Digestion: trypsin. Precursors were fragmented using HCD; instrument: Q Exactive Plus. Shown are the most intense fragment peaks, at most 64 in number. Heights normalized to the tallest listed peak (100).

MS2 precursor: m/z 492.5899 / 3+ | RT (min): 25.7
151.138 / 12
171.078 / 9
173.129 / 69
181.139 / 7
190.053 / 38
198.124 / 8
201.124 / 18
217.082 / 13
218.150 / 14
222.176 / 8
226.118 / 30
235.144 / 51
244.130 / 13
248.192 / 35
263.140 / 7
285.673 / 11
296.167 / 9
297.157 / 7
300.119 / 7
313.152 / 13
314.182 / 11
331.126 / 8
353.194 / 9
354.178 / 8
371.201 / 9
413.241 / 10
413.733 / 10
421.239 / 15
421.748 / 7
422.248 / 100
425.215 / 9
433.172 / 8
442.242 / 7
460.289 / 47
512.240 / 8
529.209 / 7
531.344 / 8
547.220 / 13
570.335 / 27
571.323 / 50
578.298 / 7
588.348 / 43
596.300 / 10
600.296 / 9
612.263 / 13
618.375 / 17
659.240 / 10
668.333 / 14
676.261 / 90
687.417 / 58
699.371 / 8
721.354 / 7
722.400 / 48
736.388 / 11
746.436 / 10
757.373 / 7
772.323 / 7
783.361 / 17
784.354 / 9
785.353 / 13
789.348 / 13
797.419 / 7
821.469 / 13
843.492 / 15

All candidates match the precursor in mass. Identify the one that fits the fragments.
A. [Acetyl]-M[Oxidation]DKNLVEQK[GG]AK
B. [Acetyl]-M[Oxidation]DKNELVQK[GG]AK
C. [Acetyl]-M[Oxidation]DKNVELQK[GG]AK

B: [Acetyl]-M[Oxidation]DKNELVQK[GG]AK.

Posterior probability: 98%
Annotation: 676.261 -> b(5), 687.417 -> y(5), 571.323 -> y(4)-NH3, 460.289 -> y(3), 588.348 -> y(4), 190.053 -> b(1), 570.335 -> y(4)-H2O, 201.124 -> y(2)-NH3, 218.150 -> y(2), 547.220 -> b(4), 612.263 -> b(5)-CH4SO, 789.348 -> b(6), 659.240 -> b(5)-NH3, 433.172 -> b(3), 772.323 -> b(6)-NH3, 529.209 -> b(4)-H2O, 442.242 -> internal QK[GG]A